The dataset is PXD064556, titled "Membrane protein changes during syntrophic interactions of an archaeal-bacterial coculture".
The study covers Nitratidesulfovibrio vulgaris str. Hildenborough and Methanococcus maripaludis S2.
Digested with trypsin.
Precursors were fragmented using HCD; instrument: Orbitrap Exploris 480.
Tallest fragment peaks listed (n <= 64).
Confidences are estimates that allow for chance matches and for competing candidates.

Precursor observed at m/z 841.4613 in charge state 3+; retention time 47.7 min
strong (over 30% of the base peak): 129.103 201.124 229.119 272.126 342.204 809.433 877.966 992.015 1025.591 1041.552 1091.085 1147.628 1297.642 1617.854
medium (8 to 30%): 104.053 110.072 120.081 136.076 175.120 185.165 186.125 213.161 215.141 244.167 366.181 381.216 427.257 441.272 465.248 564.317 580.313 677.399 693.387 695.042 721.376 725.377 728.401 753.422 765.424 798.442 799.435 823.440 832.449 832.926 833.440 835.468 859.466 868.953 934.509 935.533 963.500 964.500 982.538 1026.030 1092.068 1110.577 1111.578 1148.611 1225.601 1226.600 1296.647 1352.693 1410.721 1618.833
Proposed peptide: DILVVDLHPVEDEINKLAQYAK
Match probability: 0.99
Modifications: none
Chemical formula: C114H184N28O36
Calculated mass: 2521.3428 Da
Error: +7.6 ppm
Bonds covered: 11 of 21
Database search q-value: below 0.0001
Taxon: Methanococcus maripaludis
Precursor neutral mass: 2521.362 Da
Stretches of unproven order: D1-I2, P9-I14, N15-K16, A18-Q19, Y20-K22
Peak assignments:
| m/z | ion |
|---|---|
| 110.072 | immonium H |
| 129.103 | y1-H2O |
| 136.076 | immonium Y |
| 185.165 | int(LV-CO) |
| 201.124 | a2 |
| 213.161 | int(LV) |
| 229.119 | b2 |
| 342.204 | b3 |
| 366.181 | int(DLH) |
| 381.216 | y3 |
| 427.257 | int(LVVD) |
| 441.272 | b4 |
| 465.248 | int(VDLH) |
| 580.313 | y5 |
| 693.387 | y6 |
| 765.424 | y20(3+) |
| 809.433 | y14(2+) |
| 868.953 | y15-H2O(2+) |
| 877.966 | y15(2+) |
| 934.509 | y16(2+) |
| 935.533 | y8 |
| 992.015 | y17(2+) |
| 1041.552 | y18(2+) |
| 1091.085 | y19(2+) |
| 1147.628 | y20(2+) |
| 1617.854 | y14 |